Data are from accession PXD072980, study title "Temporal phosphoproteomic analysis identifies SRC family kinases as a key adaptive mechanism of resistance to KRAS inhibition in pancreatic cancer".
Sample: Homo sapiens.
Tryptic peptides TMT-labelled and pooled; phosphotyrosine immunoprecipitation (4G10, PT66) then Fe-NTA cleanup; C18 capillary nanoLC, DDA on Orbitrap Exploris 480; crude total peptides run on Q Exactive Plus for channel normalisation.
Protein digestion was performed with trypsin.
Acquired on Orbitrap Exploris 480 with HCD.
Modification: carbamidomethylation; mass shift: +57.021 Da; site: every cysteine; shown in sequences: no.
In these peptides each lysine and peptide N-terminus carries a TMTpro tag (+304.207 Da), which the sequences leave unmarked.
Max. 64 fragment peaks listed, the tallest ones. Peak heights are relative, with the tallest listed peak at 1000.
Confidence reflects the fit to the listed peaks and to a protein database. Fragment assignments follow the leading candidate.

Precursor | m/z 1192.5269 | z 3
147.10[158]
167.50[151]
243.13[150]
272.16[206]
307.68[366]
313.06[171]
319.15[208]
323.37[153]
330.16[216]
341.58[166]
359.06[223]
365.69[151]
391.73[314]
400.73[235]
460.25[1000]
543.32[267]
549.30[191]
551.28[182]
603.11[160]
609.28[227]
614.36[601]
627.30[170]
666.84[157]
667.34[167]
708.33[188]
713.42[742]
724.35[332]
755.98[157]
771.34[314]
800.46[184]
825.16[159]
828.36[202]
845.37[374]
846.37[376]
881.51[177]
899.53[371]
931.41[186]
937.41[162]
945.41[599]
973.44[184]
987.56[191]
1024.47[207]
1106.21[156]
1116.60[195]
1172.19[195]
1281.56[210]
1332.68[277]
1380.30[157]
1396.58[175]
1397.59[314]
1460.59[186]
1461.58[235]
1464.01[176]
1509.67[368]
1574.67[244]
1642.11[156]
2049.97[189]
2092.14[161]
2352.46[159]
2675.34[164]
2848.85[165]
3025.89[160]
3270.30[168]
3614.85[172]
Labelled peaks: 460.25: y4, 708.33: y6, 1460.59: y12, 543.32: b2, 272.16: b2²⁺, 614.36: b3, 307.68: b3²⁺, 713.42: b4, 800.46: b5, 400.73: b5²⁺, 899.53: b6, 845.37: b12²⁺, 945.41: b14²⁺, 1281.56: y11-CH4SO, 1396.58: y12-CH4SO, 1509.67: y13-CH4SO, 391.73: b5-H2O²⁺, 881.51: b6-H2O, 549.30: b8-H2O²⁺, 1461.58: y12 M+1
Candidate: THAVSVSETDDY(+79.97)AEIIDEEDTYTM(+15.99)PSTR (0.70); alternatively THAVSVS(+79.97)ETDDYAEIIDEEDTYTM(+15.99)PSTR (0.15)
The doubt is over which residue is modified.
Protein's organism: Homo sapiens; Observed mass: 3574.559 Da